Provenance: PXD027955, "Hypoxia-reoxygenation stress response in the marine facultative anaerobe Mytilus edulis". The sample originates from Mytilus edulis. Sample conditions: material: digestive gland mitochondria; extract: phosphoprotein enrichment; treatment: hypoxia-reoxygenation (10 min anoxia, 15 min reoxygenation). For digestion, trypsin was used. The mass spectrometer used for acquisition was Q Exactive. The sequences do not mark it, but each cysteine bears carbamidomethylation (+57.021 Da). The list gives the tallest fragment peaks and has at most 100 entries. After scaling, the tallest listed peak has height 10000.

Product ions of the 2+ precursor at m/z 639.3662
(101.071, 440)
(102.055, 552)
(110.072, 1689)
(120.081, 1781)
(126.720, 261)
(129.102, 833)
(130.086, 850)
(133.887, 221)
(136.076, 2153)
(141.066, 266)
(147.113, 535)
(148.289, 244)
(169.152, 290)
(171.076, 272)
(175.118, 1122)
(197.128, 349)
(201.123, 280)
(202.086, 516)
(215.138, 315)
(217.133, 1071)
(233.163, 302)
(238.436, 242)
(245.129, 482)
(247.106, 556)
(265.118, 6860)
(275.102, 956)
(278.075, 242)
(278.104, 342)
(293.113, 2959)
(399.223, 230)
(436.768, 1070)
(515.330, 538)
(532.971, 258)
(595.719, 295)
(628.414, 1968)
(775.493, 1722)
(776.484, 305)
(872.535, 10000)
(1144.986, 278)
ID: EYIPFLNLLR (confident, 99%)
Modifications: none; Chemical formula: C62H96N14O15; Calculated monoisotopic mass: 1276.7180 Da; Error: -0.1 ppm; Share of listed intensity explained: 72%; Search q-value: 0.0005; Protein: Elongator complex protein 1 (MEDL_53666, A0A8S3U6R8); Residues: 902-911; Observed mass: 1276.718 Da; Order taken from the database: E1-Y2, P4-F5, N7-L9
Identified fragments:
175.118	y1
515.330	y4
628.414	y5
872.535	y7
436.768	y7++
293.113	b2
275.102	b2-H2O
102.055	a1
265.118	a2
217.133	int. PF-CO
245.129	int. PF
120.081	imm. F
136.076	imm. Y